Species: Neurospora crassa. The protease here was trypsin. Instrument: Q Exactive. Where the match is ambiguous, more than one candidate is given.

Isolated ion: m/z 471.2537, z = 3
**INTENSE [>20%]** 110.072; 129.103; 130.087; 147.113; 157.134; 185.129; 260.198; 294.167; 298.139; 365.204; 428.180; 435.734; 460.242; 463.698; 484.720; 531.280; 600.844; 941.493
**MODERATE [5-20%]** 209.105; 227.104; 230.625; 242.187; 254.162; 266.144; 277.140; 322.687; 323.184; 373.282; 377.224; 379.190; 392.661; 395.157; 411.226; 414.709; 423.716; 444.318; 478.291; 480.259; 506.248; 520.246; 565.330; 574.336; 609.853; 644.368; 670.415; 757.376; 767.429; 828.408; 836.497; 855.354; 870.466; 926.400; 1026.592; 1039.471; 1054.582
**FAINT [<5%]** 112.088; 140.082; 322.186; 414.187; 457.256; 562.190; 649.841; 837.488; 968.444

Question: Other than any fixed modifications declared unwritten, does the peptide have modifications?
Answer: Yes. What should be reported: phosphorylation on S6.

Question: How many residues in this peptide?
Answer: Length: 12 residues.

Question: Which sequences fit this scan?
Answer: IAHRPS[Phospho]PEALIK
Conf.: 99%

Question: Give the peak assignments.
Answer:
130.087	y1-NH3
147.113	y1
129.103	y1-H2O
157.134	a2
260.198	y2
365.204	internal AHR
294.167	internal HR
110.072	immonium H
484.720	b8(2+)
185.129	b2
298.139	internal PEA
435.734	b8-H3PO4(2+)
941.493	b9-H3PO4
600.844	y11-H3PO4(2+)
670.415	y6
644.368	b6-H3PO4
520.246	b9(2+)
444.318	y4
1039.471	b9
478.291	b4
870.466	b8-H3PO4
411.226	internal PEAL
209.105	internal AH
565.330	y10-H3PO4(2+)
1054.582	b10-H3PO4
322.687	b6-H3PO4(2+)
254.162	internal RP
242.187	y2-H2O
227.104	internal PE
836.497	y8-H3PO4
373.282	y3
968.444	b8
562.190	internal PS[Phospho]PEA
322.186	b3
649.841	y11(2+)
112.088	immonium R-NH3

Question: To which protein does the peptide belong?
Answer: RPEL repeat protein (NCU02453, V5IMH6), residues 104 to 115.

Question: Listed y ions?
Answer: y1, y2, y3, y4, y6 and y11.